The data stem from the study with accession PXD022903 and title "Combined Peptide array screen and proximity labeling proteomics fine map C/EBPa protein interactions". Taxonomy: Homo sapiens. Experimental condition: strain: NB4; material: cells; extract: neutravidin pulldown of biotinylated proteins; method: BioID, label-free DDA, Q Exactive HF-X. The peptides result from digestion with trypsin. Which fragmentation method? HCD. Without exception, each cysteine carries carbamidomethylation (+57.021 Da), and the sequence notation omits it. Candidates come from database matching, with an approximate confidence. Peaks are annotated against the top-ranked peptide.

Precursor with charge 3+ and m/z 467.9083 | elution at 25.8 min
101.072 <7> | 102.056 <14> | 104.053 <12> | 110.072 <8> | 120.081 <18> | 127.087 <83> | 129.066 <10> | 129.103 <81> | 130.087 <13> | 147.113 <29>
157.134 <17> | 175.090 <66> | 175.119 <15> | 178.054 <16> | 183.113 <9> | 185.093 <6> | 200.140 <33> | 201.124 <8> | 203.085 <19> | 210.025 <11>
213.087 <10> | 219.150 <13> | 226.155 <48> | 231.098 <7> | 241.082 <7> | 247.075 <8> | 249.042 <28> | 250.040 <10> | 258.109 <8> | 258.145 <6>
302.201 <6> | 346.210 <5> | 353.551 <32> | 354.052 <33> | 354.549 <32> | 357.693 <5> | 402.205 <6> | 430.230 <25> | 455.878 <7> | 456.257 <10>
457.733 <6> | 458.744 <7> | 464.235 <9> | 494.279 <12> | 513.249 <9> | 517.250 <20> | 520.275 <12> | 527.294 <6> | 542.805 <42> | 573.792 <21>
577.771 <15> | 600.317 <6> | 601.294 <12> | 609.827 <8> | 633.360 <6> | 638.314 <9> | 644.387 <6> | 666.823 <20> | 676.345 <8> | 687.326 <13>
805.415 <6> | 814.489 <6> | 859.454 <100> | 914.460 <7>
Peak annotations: 147.11 y1 +K, 346.21 y3 +AQ, 520.28 y5 +SS, 633.36 y6 +L, 859.45 y8 +PE, 430.23 y8++, 494.28 y9++ +K, 542.81 y10++ +P, 600.32 y11++ +D, 203.09 b2 +AM, 129.10 y1-H2O, 130.09 y1-NH3, 258.15 y2-NH3, 175.09 a2, 101.07 imm. Q, 102.06 imm. E, 104.05 imm. M
Leading candidate: AMDPKPELSSAQK 99%
Mods: none; Elemental formula: C59H100N16O21S; Cleavages seen: 8 of 12; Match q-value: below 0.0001; Species: Homo sapiens; Measured neutral mass: 1400.703 Da